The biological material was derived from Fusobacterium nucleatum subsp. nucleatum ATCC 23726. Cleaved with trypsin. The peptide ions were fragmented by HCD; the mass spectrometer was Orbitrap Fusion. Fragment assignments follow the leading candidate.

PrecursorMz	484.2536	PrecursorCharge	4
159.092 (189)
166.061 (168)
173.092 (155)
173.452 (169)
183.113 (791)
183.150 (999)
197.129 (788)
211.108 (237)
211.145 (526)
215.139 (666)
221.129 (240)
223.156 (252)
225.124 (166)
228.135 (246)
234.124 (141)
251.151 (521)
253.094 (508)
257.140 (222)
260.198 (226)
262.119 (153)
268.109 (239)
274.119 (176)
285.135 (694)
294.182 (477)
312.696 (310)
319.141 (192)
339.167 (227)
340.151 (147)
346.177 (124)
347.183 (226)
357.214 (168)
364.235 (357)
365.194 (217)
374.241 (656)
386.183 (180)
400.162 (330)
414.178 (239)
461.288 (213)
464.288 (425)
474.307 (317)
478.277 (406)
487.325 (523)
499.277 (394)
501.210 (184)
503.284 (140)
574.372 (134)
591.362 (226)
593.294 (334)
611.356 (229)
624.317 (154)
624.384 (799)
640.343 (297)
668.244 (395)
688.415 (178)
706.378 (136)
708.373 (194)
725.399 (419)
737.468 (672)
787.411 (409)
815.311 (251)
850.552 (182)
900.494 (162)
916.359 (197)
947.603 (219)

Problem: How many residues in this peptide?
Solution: The peptide has 16 residues.

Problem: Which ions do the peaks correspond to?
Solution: y2 260.198; y3 374.241; y4 487.325; y5 624.384; y5 2+ 312.696; y6 737.468; y7 850.552; y8 947.603; y8 2+ 474.307; b2 173.092; y3-NH3 357.214; int(LLH) 364.235; int(HIN) 365.194; int(TFH) 386.183; int(FHD) 400.162; int(PLLH) 461.288; int(LHIN) 478.277; int(TFHD) 501.210; int(PLLHI) 574.372; int(PLLHIN) 688.415; immonium W 159.092

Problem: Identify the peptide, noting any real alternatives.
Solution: ATFHDWNDPLLHINLK, near certain, 99%